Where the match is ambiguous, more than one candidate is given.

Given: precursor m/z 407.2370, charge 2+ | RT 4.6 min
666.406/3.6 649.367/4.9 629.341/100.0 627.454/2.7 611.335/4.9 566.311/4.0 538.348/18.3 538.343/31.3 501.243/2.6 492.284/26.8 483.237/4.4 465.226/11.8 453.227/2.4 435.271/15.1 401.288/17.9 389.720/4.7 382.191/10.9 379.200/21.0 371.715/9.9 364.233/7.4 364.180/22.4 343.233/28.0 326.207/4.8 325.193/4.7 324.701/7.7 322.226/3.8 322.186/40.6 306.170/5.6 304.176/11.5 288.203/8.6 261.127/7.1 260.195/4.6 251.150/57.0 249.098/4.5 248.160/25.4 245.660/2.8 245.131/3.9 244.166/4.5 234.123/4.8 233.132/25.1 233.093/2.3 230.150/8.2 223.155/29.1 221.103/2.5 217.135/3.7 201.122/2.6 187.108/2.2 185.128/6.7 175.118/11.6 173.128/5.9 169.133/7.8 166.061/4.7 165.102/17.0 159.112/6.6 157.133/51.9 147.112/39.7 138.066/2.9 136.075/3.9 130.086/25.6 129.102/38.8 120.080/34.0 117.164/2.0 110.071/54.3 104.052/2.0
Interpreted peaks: y1 = 147.112, y2 = 248.160, y3 = 379.200, y4 = 492.284, y5 = 629.341, y6^2 = 371.715, b2 = 185.128, b3 = 322.186, b4 = 435.271, b5 = 566.311, y1-H2O = 129.102, y1-NH3 = 130.086, y2-H2O = 230.150, y5-H2O = 611.335, y5-H2O^2 = 306.170, b3-H2O = 304.176, a2 = 157.133, int LM-CO = 217.135, int LH-CO = 223.155, int MT = 233.093, int LM = 245.131, int LH = 251.150, int LHL = 364.233, int HLM = 382.191, int HLMT = 483.237, imm M = 104.052, imm H = 110.071
Sequences that fit:
* ALHLMTK, 0.99
PTMs: none
Calculated monoisotopic mass: 812.4578 Da
Error: +2.0 ppm
Share of listed intensity explained: 64%
Cleavages seen: 6 of 6

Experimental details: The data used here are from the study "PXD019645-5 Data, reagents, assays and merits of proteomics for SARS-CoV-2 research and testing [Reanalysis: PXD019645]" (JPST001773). Enzyme used for proteolysis: trypsin. Measurements were performed with Orbitrap Fusion Lumos as the instrument.